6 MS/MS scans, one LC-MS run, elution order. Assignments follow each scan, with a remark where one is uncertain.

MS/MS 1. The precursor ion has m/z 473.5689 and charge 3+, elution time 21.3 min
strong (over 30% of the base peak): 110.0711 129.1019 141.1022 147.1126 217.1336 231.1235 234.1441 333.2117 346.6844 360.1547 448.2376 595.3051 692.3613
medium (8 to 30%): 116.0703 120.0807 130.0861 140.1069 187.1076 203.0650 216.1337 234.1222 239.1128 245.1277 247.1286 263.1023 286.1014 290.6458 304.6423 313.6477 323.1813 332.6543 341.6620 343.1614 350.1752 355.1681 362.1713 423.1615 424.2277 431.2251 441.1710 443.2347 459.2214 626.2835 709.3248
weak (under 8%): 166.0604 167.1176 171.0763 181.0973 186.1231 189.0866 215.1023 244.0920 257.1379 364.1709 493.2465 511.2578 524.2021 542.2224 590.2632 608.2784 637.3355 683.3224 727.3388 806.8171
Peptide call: [+57.0215]-KHTSDTPFDVSK (moderate)
Ions assigned: 360.1547 [internal PFD], 234.1441 [y2], 692.3613 [y6], 595.3051 [y5], 346.6844 [y6 2+], 129.1019 [y1-H2O], 448.2376 [y4], 217.1336 [internal PF-CO], 110.0711 [immonium H], 147.1126 [y1], 333.2117 [y3], 130.0861 [y1-NH3], 459.2214 [internal PFDV], 216.1337 [y2-H2O], 441.1710 [internal HTSD], 313.6477 [b5 2+], 362.1713 [internal FDV], 120.0807 [immonium F], 245.1277 [internal PF], 323.1813 [b2], 626.2835 [b5], 355.1681 [b6-H2O 2+], 304.6423 [b5-H2O 2+], 239.1128 [internal HT], 187.1076 [internal VS], 203.0650 [internal SD], 247.1286 [b4-H2O 2+], 263.1023 [internal FD], 424.2277 [b3], 709.3248 [b6-H2O], 493.2465 [b4-H2O], 608.2784 [b5-H2O], 727.3388 [b6], 189.0866 [internal TS], 186.1231 [b1], 171.0763 [internal TS-H2O], 511.2578 [b4], 364.1709 [b6 2+], 215.1023 [internal DV]

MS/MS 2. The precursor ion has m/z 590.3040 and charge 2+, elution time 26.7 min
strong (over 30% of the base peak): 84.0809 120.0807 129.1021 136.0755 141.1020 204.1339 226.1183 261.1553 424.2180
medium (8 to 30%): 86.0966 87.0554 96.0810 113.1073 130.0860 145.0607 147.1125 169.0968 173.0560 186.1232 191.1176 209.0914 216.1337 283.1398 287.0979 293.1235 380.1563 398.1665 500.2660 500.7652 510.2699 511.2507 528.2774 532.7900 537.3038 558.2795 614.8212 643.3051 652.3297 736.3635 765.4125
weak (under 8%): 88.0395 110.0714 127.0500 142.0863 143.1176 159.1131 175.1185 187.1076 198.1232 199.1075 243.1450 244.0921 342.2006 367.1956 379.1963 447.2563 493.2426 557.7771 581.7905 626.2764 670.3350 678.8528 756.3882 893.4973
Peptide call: not identified

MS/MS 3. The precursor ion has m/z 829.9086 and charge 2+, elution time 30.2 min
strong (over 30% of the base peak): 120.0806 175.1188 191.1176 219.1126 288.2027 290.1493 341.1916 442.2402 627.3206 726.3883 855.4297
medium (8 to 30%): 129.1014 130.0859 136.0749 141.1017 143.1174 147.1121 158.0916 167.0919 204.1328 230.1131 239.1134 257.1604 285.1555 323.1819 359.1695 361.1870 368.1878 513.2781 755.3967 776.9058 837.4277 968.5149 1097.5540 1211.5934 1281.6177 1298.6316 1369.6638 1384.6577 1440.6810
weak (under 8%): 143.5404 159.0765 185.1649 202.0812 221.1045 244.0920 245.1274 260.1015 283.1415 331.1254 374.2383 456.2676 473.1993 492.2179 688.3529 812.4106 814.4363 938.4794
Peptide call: AFAASNELEVNATH[+57.0215]K (moderate)
Ions assigned: 219.1126 [b2], 191.1176 [a2], 290.1493 [b3], 120.0806 [immonium F], 341.1916 [y2], 627.3206 [y5], 855.4297 [y7], 726.3883 [y6], 442.2402 [y3], 968.5149 [y8], 513.2781 [y4], 129.1014 [y1-H2O], 323.1819 [y2-H2O], 1298.6316 [y11], 130.0859 [y1-NH3], 230.1131 [internal AAS], 1097.5540 [y9], 285.1555 [internal VNA], 1281.6177 [y11-NH3], 1369.6638 [y12], 837.4277 [y7-H2O], 147.1121 [y1], 1211.5934 [y10], 361.1870 [b4], 202.0812 [internal SN], 244.0920 [internal NE], 331.1254 [internal SNE], 159.0765 [internal AS]

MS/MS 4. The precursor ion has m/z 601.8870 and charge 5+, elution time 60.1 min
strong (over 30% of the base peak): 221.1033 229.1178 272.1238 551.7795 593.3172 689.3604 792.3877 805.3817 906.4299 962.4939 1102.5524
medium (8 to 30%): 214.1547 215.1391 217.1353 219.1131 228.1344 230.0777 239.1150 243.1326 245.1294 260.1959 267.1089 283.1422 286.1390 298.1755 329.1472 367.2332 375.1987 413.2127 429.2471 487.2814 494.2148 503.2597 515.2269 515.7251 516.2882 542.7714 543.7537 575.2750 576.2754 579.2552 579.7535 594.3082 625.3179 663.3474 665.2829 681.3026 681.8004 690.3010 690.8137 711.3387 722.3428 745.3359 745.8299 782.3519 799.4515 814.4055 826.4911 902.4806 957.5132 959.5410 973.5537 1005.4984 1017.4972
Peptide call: QWHETLHDQFGQYFAVDNVLYHEK isolated at M+1 (strong)
Calculated monoisotopic mass: 3003.3940 Da; Cleavages seen: 5 of 23; Order not shown by the fragments: Q1-F14, A15-V16, D17-V19, H22-K24
Ions assigned: 689.3604 [y5], 576.2754 [y4], 413.2127 [y3], 1017.4972 [y8], 579.7535 [b9-NH3 2+], 579.2552 [b9-H2O 2+], 681.8004 [b11-NH3 2+], 286.1390 [internal AVD], 745.8299 [b12-NH3 2+], 515.7251 [b8-NH3 2+], 329.1472 [internal VDN], 745.3359 [b12-H2O 2+], 594.3082 [y10 2+], 681.3026 [b11-H2O 2+], 515.2269 [b8-H2O 2+]

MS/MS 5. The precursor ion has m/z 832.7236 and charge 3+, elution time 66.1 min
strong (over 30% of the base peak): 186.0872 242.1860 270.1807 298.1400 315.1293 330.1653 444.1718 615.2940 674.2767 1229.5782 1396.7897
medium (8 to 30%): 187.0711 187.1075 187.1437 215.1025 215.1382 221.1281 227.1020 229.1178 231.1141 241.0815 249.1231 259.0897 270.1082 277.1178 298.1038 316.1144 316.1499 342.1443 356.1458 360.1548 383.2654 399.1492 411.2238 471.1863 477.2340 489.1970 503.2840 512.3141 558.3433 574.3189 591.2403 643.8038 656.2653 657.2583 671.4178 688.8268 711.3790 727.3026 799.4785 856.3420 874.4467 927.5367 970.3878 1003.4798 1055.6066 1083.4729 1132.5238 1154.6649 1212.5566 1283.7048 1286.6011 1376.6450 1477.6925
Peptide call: [+57.0215]-AGEEFTIDVTFPEEYHAENLK (moderate)
Ions assigned: 1229.5782 [y10], 186.0872 [b2], 242.1860 [y2-H2O], 315.1293 [b3], 444.1718 [b4], 615.2940 [y10 2+], 298.1400 [internal DVT-H2O], 330.1653 [internal TID], 674.2767 [b6-H2O], 711.3790 [y6], 574.3189 [y5], 1477.6925 [y12], 1376.6450 [y11], 316.1499 [internal DVT], 316.1144 [internal GEE], 656.2653 [internal PEEYH], 356.1458 [internal PEE], 727.3026 [internal PEEYHA], 874.4467 [y7], 477.2340 [internal FTID], 1003.4798 [y8], 688.8268 [y11 2+], 503.2840 [y4], 1212.5566 [y10-NH3], 591.2403 [b5], 1132.5238 [y9], 298.1038 [internal GEE-H2O]

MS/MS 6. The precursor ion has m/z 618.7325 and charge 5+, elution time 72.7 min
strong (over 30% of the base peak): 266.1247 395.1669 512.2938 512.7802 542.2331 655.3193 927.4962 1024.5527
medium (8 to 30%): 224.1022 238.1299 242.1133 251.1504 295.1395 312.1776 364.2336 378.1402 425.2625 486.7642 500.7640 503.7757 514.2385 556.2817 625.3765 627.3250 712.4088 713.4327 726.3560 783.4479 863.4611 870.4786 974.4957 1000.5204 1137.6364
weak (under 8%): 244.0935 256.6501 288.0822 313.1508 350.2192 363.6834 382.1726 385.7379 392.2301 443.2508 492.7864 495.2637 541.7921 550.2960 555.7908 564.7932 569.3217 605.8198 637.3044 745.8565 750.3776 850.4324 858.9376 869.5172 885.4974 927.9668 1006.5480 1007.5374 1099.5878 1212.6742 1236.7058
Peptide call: [+57.0215]-HAEFLAQDDGVIHLLHVLPGSASLSLHR (moderate)
Ions assigned: 1024.5527 [y10], 542.2331 [b4], 655.3193 [b5], 512.2938 [y4], 512.7802 [y10 2+], 395.1669 [b3], 266.1247 [b2], 927.4962 [y9], 712.4088 [y6], 726.3560 [b6], 514.2385 [a4], 238.1299 [a2], 625.3765 [y5], 312.1776 [y2], 251.1504 [internal IH], 1137.6364 [y11], 242.1133 [internal PGS], 425.2625 [y3], 870.4786 [y8], 627.3250 [a5], 783.4479 [y7], 224.1022 [internal PGS-H2O], 503.7757 [y10-H2O 2+], 364.2336 [internal IHL], 569.3217 [y11 2+], 858.9376 [b15 2+], 350.2192 [internal VIH], 288.0822 [internal DDG], 1006.5480 [y10-H2O], 850.4324 [b15-NH3 2+], 745.8565 [b13 2+], 313.1508 [internal PGSA], 244.0935 [internal QD], 256.6501 [y4 2+], 363.6834 [b6 2+], 495.2637 [y4-NH3], 392.2301 [y7 2+], 637.3044 [b5-H2O], 1236.7058 [y12]

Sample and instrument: The sample derives from Escherichia coli. The proteins had been digested by trypsin. MS2 spectra: HCD, acquired on Q Exactive.